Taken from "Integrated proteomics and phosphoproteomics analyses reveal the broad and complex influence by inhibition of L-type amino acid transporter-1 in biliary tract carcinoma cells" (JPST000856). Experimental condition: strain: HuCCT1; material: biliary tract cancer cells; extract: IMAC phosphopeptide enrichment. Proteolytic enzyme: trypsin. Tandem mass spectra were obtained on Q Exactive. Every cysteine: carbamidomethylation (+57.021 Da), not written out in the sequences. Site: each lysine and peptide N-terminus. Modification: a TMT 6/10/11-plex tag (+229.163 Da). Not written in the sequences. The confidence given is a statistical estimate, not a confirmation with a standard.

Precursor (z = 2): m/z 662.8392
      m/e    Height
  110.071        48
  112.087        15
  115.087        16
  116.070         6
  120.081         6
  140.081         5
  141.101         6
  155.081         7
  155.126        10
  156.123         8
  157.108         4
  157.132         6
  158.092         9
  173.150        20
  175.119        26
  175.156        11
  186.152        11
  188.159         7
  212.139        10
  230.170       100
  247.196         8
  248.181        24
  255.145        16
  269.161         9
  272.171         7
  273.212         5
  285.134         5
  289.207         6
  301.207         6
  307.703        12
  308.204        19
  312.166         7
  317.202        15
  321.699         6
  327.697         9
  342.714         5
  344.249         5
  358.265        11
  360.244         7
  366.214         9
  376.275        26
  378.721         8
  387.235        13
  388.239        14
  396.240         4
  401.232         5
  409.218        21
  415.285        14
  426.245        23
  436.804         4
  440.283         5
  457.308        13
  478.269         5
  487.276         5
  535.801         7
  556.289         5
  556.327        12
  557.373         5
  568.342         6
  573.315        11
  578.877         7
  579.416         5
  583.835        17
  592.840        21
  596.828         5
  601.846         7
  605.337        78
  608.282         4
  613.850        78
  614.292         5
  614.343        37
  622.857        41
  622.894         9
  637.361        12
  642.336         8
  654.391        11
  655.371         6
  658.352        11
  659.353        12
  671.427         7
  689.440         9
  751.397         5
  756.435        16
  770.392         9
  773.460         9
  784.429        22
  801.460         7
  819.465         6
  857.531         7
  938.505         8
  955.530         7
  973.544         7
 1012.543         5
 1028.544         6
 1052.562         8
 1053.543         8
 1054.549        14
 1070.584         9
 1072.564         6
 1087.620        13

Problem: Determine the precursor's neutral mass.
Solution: The value is 1323.664 Da, the product of (m/z − 1.00728) and 2.

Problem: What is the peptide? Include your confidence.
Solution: ARQS(ph)FPGPR
P(correct): 99%
Not ruled out: none

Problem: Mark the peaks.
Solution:
175.119	y1
272.171	y2
426.245	y4
573.315	y5
301.207	b1
457.308	b2
157.108	y1-H2O
158.092	y1-NH3
255.145	y2-NH3
312.166	y3-NH3
409.218	y4-NH3
556.289	y5-NH3
642.336	y6-H3PO4
770.392	y7-H3PO4
440.283	b2-NH3
568.342	b3-NH3
654.391	b4-H3PO4
327.697	b4-H3PO4++
801.460	b5-H3PO4
401.232	b5-H3PO4++
955.530	b7-H3PO4
478.269	b7-H3PO4++
273.212	a1
557.373	a3
613.850	p-H3PO4++
112.087	immonium R-NH3
120.081	immonium F
230.170	tag ion

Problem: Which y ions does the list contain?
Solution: y1, y2, y4 and y5.

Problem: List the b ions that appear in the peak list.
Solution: b1 and b2.